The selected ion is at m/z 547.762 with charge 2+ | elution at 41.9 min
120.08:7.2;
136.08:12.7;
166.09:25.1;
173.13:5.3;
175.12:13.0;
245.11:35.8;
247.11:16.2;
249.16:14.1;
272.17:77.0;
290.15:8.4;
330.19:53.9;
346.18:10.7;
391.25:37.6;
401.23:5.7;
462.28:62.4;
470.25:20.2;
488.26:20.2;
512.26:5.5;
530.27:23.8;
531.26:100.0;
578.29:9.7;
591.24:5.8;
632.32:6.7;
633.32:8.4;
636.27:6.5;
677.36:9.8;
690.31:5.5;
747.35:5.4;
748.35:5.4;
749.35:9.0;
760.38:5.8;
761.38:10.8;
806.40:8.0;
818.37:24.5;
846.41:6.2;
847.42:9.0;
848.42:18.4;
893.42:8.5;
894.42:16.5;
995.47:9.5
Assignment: LYGAVDADDR 90%
Modifications: none
Elemental formula: C46H71N13O18
Matched intensity: 11%
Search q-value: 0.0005
From protein: cAMP/cGMP dual specificity phosphodiesterase Rv0805 (Rv0805, P9WP65)
Taxon: Mycobacterium tuberculosis
Identified fragments:
mz,ion
818.37,y8+
249.16,a2+
175.12,y1+
136.08,Y immonium
290.15,y2+
591.24,y5+
690.31,y6+

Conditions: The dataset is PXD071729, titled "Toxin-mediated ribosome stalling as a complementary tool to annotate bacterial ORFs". Biological source: Mycobacterium tuberculosis H37Rv. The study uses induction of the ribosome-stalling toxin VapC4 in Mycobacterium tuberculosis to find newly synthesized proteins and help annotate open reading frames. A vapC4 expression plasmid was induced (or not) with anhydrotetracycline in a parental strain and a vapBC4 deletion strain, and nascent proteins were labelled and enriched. Proteolysis: trypsin. Source instrument: Orbitrap Eclipse.